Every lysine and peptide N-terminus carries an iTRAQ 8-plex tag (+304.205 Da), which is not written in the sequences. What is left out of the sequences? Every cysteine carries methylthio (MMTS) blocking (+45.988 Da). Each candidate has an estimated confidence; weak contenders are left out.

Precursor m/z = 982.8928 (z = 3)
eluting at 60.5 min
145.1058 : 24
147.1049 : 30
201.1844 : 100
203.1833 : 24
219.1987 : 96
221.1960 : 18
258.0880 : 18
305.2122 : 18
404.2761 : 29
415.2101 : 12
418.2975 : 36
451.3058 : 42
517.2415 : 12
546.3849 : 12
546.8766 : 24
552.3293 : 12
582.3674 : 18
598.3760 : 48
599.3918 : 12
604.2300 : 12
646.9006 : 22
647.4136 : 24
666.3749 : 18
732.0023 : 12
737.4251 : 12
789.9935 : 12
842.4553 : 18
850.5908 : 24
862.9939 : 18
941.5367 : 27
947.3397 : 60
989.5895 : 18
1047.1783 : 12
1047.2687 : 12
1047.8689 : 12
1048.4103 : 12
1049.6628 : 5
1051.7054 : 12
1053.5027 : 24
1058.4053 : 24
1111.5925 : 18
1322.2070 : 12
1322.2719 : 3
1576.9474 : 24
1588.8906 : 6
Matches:
1) LKLEAELGNMQGLVEDFK (prob. 90%)
Mass error: -3.3 ppm
Cleavages seen: 7 of 17
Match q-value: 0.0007
Species: Homo sapiens
Fragment annotation: y2 at 598.3760; b1 at 418.2975; y5 at 941.5367; b2 at 850.5908; b9 at 1576.9474; b6(2+) at 646.9006; y4 at 842.4553; cleaved tag at 305.2122

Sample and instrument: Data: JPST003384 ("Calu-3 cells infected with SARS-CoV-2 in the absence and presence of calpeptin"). Derived from Homo sapiens. Experimental condition: strain: Calu-3; material: cells. Digestion: trypsin. The instrument was TripleTOF 5600.